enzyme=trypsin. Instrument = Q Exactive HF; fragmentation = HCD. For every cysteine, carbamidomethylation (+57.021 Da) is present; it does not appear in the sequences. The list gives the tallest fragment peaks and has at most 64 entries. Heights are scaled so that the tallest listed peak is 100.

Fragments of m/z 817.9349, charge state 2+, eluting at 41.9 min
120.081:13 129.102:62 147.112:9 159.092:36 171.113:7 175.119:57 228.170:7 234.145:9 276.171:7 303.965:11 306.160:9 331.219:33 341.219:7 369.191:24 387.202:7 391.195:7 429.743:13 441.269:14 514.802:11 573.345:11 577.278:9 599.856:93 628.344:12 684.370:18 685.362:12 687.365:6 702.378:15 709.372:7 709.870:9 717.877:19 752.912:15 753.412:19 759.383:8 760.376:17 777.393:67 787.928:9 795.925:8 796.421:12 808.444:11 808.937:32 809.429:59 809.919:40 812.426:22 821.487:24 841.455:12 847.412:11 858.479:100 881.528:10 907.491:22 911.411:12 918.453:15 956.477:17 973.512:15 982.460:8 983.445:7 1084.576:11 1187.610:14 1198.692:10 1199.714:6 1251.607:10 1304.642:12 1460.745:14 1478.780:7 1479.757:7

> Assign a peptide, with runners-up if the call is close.
VTWFKDGVEIERR
How sure: confident, 99%
Next best: none close

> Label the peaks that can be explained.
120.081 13 immonium F
129.102 62 n/a
147.112 9 n/a
159.092 36 immonium W
171.113 7 n/a
175.119 57 y1+
228.170 7 n/a
234.145 9 n/a
276.171 7 internal-FK
303.965 11 n/a
306.160 9 n/a
331.219 33 y2+
341.219 7 n/a
369.191 24 b3-H2O+
387.202 7 b3+
391.195 7 internal-FKD
429.743 13 y7++
441.269 14 n/a
514.802 11 n/a
573.345 11 y4+
577.278 9 internal-WFKD
599.856 93 n/a
628.344 12 n/a
684.370 18 n/a
685.362 12 y5-NH3+
687.365 6 n/a
702.378 15 n/a
709.372 7 n/a
709.870 9 n/a
717.877 19 y11++
752.912 15 n/a
753.412 19 n/a
759.383 8 b6-H2O+
760.376 17 n/a
777.393 67 b6+
787.928 9 n/a
795.925 8 n/a
796.421 12 n/a
808.444 11 n/a
808.937 32 p-H2O++
809.429 59 p-NH3++
809.919 40 n/a
812.426 22 n/a
821.487 24 n/a
841.455 12 y7-NH3+
847.412 11 n/a
858.479 100 y7+
881.528 10 n/a
907.491 22 n/a
911.411 12 n/a
918.453 15 n/a
956.477 17 y8-NH3+
973.512 15 y8+
982.460 8 n/a
983.445 7 n/a
1084.576 11 y9-NH3+
1187.610 14 n/a
1198.692 10 n/a
1199.714 6 n/a
1251.607 10 n/a
1304.642 12 b11+
1460.745 14 b12+
1478.780 7 n/a
1479.757 7 n/a

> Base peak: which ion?
The peak at m/z 858.479 comes from y7+, that is, the last 7 residues (GVEIERR), charge 1+.

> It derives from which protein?
Titin (Ttn, A2ASS6), residues 29779 to 29791.

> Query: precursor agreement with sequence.
Computed m/z 817.9361, giving -1.5 ppm error.

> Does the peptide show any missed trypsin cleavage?
2 missed: after K5 and R12.